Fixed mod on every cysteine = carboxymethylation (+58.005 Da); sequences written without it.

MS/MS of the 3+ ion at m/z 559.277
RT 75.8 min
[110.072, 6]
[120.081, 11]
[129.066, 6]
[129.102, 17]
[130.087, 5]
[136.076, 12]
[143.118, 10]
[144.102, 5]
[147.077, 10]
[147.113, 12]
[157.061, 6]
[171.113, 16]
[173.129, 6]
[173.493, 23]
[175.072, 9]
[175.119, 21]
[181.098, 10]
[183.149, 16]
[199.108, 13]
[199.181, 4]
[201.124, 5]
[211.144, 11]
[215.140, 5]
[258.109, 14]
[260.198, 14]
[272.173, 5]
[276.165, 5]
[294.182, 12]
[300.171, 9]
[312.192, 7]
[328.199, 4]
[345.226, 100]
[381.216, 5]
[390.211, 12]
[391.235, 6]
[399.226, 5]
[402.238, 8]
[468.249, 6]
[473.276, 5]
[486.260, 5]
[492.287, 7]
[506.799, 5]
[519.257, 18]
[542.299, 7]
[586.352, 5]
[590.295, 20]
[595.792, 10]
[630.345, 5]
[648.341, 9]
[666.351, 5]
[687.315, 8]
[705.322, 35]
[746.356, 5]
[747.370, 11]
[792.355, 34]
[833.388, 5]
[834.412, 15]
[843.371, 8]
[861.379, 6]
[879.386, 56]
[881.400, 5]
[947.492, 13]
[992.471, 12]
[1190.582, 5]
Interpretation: SSTPLPTISSS[Formyl]AENTR, probable, 90%
Chemical formula: C68H114N20O29 | Monoisotopic mass: 1674.8061 Da | Bonds covered: 10 of 15 | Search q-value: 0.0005 | From protein: Lamina-associated polypeptide 2, isoform alpha (TMPO, P42166) | Stretches of unproven order: T3-L5, P6-T7, N14-T15
Peak assignments:
a2	147.08
b2-H2O	157.06
b2	175.07
y1	175.12
b3-H2O	258.11
int TPL-H2O	294.18
int TPL	312.19
y3	390.21
int STPL	399.23
b5-H2O	468.25
b5	486.26
y4	519.26
y5	590.30
y11(2+)	595.79
b7-H2O	666.35
y6-H2O	687.32
y6	705.32
y7	792.36
y8-H2O	861.38
y8	879.39
y9	992.47
y11	1190.58

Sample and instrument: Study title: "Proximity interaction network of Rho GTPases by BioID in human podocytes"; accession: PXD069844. Biological source: Homo sapiens. Sample details: material: immortalized podocytes, streptavidin pulldown; treatment: BioID bait Rac1; genotype: nucleotide-free mutant. Enzyme: trypsin. The experiment used Orbitrap Fusion as its mass spectrometer.